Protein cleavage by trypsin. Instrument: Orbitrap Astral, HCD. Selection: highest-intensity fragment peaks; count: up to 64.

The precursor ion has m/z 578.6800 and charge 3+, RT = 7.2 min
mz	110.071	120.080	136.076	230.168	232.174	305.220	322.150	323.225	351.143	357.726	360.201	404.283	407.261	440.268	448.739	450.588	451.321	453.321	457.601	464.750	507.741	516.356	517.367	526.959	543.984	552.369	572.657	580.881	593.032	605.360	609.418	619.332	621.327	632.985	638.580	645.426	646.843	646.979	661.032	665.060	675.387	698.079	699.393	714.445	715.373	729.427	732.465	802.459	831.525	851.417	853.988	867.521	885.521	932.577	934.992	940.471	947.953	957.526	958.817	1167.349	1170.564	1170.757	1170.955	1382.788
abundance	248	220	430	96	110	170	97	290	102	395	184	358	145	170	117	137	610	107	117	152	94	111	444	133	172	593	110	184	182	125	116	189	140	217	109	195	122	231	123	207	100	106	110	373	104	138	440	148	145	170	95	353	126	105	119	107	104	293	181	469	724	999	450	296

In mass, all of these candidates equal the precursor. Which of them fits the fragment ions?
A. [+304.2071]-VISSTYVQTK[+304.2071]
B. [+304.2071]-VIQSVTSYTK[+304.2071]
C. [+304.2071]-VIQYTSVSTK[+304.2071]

[+304.2071]-VIQSVTSYTK[+304.2071], candidate B. Matching b and y ions: 4 for A, 9 for B and 5 for C.

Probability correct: 99%
Peaks accounted for: {"y1": 451.32, "y2": 552.37, "y4": 802.46, "b1": 404.28, "b2": 517.37, "b3": 645.43, "b4": 732.47, "b5": 831.53, "b6": 932.58, "b4-H2O": 714.45, "precursor^2": 867.52, "immonium Y": 136.08}